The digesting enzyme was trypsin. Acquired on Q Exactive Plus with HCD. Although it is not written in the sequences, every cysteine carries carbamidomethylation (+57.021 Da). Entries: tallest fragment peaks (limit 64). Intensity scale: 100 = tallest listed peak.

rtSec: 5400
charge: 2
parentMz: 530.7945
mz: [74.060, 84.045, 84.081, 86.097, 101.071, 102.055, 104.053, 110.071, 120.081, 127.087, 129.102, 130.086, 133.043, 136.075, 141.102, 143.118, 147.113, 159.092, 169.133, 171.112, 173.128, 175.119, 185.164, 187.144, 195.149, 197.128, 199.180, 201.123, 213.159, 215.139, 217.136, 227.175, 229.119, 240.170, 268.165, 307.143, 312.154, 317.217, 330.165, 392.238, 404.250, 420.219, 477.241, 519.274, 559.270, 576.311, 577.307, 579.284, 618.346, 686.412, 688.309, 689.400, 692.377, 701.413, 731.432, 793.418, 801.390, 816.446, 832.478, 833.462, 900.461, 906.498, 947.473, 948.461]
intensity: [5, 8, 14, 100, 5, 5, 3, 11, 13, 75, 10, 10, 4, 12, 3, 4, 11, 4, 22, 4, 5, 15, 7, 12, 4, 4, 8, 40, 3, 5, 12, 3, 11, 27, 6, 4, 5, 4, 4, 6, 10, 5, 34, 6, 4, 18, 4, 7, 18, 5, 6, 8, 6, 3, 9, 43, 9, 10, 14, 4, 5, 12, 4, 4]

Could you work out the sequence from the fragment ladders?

The precursor ion (m/z 530.7945, charge 2+) has a neutral mass of 1059.574 Da.

y series read C-terminus first; origin at water plus a proton (19.018):
y1 147.113: +128.095 = K
y3 317.217: +170.104 = a gap that may be A + V, or G + L/I (this step gives no order)
y4 404.250: +87.033 = S
y5 519.274: +115.024 = D
y6 618.346: +99.072 = V
y7 731.432: +113.086 = L/I
y8 832.478: +101.046 = T
How far from the last y ion to MH+? 228.10 = a gap that may be D + L/I, or E + V, or M + P, or N + N (this step gives no order)

For the b series, read from the N-terminus and start from a proton (1.007):
b2 229.119: +228.112 = a gap that may be D + L/I, or E + V, or M + P (this step gives no order)
b3 330.165: +101.046 = T
b? 801.390: +471.225 = a gap of unknown composition
Step from the last b ion to MH+ less water: 241.18 = a gap that may be K + L/I (this step gives no order)

Given the precursor mass, the b ion at 801.390 and the y ion at 317.217 break bonds that are 57.02 apart: G
Given the precursor mass, the b ion at 801.390 and the y ion at 147.113 break bonds that are 113.09 apart: L/I

From these steps alone: [228.112 Da]TLVDSGLK. Mass does not tell L from I, so L stands for either.

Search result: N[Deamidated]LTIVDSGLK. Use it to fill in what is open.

228.112 = N[Deamidated]L (calculated 228.111)
Its calculated mass is 1059.581 Da, and the precursor gives 1059.574.

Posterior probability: 98%
Assignments:
74.06  T immonium
84.08  K-NH3 immonium
86.10  L/I immonium
129.10  y1-H2O
130.09  y1-NH3
147.11  y1
201.12  a2
229.12  b2
312.15  b3-H2O
317.22  y3
330.17  b3
404.25  y4
519.27  y5
618.35  y6
731.43  y7
801.39  b8
832.48  y8